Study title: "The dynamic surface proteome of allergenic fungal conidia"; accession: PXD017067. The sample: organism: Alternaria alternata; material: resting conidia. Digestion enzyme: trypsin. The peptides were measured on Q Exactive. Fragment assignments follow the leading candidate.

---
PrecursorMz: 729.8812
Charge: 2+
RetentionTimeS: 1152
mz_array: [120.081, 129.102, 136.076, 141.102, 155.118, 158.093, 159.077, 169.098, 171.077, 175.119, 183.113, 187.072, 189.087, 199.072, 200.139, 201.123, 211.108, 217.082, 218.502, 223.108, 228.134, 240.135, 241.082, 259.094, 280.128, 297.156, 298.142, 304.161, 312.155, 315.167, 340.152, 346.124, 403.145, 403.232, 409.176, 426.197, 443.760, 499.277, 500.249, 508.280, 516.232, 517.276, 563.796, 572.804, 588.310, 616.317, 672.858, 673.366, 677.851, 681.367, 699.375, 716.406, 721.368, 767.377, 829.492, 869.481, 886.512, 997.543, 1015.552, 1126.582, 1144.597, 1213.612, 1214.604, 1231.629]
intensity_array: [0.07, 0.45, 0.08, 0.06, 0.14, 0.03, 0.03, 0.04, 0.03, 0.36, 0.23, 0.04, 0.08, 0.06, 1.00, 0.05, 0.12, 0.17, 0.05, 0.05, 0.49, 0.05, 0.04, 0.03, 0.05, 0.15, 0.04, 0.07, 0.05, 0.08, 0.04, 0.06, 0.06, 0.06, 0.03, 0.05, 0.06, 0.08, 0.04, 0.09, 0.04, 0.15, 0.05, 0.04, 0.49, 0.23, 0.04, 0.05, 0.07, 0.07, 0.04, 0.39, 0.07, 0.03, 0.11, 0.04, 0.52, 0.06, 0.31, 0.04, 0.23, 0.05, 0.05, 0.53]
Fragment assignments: 175.12 [y1 +R], 304.16 [y2 +E], 403.23 [y3 +V], 517.28 [y4 +N], 588.31 [y5 +A], 716.41 [y6 +K], 829.49 [y7 +L], 886.51 [y8 +G], 443.76 [y8^2], 1015.55 [y9 +E], 508.28 [y9^2], 1144.60 [y10 +E], 572.80 [y10^2], 1231.63 [y11 +S], 616.32 [y11^2], 672.86 [y12^2 +L], 228.13 [b2 +NL], 315.17 [b3 +S], 158.09 [y1-NH3], 500.25 [y4-NH3], 699.38 [y6-NH3], 869.48 [y8-NH3], 997.54 [y9-H2O], 499.28 [y9-H2O^2], 1126.58 [y10-H2O], 563.80 [y10-H2O^2], 1213.61 [y11-H2O], 1214.60 [y11-NH3], 211.11 [b2-NH3], 297.16 [b3-H2O], 298.14 [b3-NH3], 426.20 [b4-H2O], 200.14 [a2], 721.37 [precursor-NH3^2], 159.08 [int(EG-CO)], 183.11 [int(LS-H2O)], 187.07 [int(EG)], 189.09 [int(SE-CO)], 199.07 [int(SE-H2O)], 201.12 [int(LS)], 217.08 [int(SE)], 241.08 [int(EE-H2O)], 259.09 [int(EE)], 346.12 [int(SEE)], 403.15 [int(SEEG)], 673.37 [y12^2 isotope]
First choice: NLSEEGLKANVER (99%)
PTMs: none | Calculated monoisotopic mass: 1457.7474 Da | Precursor error: +0.3 ppm | Cleavages seen: 12 of 12 | Neutral mass: 1457.748 Da | Peptide ends: one end was not made by the enzyme | Stretches of unproven order: none